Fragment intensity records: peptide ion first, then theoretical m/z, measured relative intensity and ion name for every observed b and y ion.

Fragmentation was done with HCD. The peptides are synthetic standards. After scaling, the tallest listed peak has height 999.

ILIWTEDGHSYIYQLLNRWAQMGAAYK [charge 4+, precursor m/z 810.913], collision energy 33
(227.175 999) <b2>
(310.176 330) <y2>
(147.113 230) <y1>
(381.213 150) <y3>
(905.771 140) <y23^3>
(967.797 130) <y24^3>
(1088.554 120) <y18^2>
(509.272 110) <y5>
(640.312 80) <y6>
(340.259 70) <b3>
(906.964 70) <y15^2>
(963.506 70) <y16^2>
(1358.153 70) <y23^2>
(1045.038 60) <y17^2>
(452.250 50) <y4>
(761.403 50) <y13^2>
(1005.492 50) <y25^3>
(1185.594 50) <y20^2>
(1307.629 50) <y22^2>
(704.861 40) <y12^2>
(768.371 40) <y7>
(825.433 40) <y14^2>
(839.408 40) <y8>
(1243.108 40) <y21^2>
(627.386 30) <b5>
(790.732 30) <y20^3>
(829.074 30) <y21^3>
(1025.487 30) <y9>
(1157.083 30) <y19^2>
(1295.631 30) <y11>
(526.339 20) <b4>
(648.319 20) <y11^2>
(771.725 20) <y19^3>
(872.088 20) <y22^3>
(1181.588 20) <y10>
(1408.715 20) <y12>
(1812.921 20) <y15>
(860.422 10) <b14^2>
(1521.799 10) <y13>

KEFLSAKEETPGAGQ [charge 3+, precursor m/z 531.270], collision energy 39
(147.076 999) <y1>
(204.098 712) <y2>
(429.209 237) <y5>
(258.145 187) <b2>
(676.366 175) <b6>
(518.297 162) <b4>
(405.213 137) <b3>
(582.301 100) <b10^2>
(659.338 100) <b12^2>
(605.329 75) <b5>
(275.135 62) <y3>
(804.461 50) <b7>
(530.257 37) <y6>
(1163.594 37) <b10>
(332.156 25) <y4>
(531.777 25) <b9^2>
(933.504 25) <b8>
(1062.547 25) <b9>
(467.256 12) <b8^2>

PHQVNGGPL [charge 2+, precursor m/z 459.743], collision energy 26
(690.332 999) <b7>
(229.155 859) <y2>
(345.670 110) <b7^2>
(235.119 100) <b2>
(394.196 100) <b8^2>
(462.246 100) <b4>
(576.289 90) <b5>
(286.176 80) <y3>
(363.178 80) <b3>
(633.310 60) <b6>
(343.198 40) <y4>
(457.241 40) <y5>
(132.102 20) <y1>
(317.159 10) <b6^2>

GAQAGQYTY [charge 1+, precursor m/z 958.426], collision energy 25
(676.305 999) <b7>
(513.242 709) <b6>
(777.353 589) <b8>
(257.124 579) <b3>
(385.183 450) <b5>
(328.162 340) <b4>
(631.272 330) <y5>
(446.192 220) <y3>
(702.309 210) <y6>
(574.251 180) <y4>
(830.368 180) <y7>
(283.129 90) <y2>
(129.066 50) <b2>
(182.081 10) <y1>
(901.405 10) <y8>

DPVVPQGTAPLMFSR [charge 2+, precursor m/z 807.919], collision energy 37
(1204.614 999) <y11>
(312.155 589) <b3>
(979.503 230) <y9>
(213.087 220) <b2>
(750.397 170) <y6>
(1107.562 80) <y10>
(411.224 70) <b4>
(821.434 70) <y7>
(922.482 60) <y8>
(1303.683 60) <y12>
(175.119 40) <y1>
(409.219 30) <y3>
(540.260 30) <y4>
(602.811 30) <y11^2>
(262.151 10) <y2>
(653.344 10) <y5>
(1402.751 10) <y13>

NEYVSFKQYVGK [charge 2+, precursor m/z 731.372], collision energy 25
(956.520 999) <y8>
(407.156 879) <b3>
(609.830 719) <y10^2>
(244.093 619) <b2>
(204.134 529) <y2>
(1055.588 529) <y9>
(1218.652 330) <y10>
(506.225 240) <b4>
(1258.610 230) <b10>
(869.488 200) <y7>
(674.351 190) <y11^2>
(303.203 160) <y3>
(722.420 140) <y6>
(466.266 120) <y4>
(594.325 110) <y5>
(1159.542 110) <b9>
(147.113 80) <y1>
(528.298 80) <y9^2>
(593.257 60) <b5>
(996.479 60) <b8>
(1315.632 40) <b11>
(478.764 30) <y8^2>
(740.325 30) <b6>
(868.420 30) <b7>
(580.275 10) <b9^2>

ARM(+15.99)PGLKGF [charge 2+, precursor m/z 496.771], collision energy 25
(642.339 999) <b6>
(414.231 410) <b8^2>
(385.721 230) <b7^2>
(351.203 210) <y3>
(223.108 180) <y2>
(770.434 170) <b7>
(618.361 90) <y6>
(375.181 80) <b3>
(529.255 80) <b5>
(166.086 60) <y1>
(228.146 30) <b2>
(765.396 30) <y7>
(265.131 20) <b5^2>
(321.673 20) <b6^2>
(464.287 10) <y4>
(827.456 10) <b8>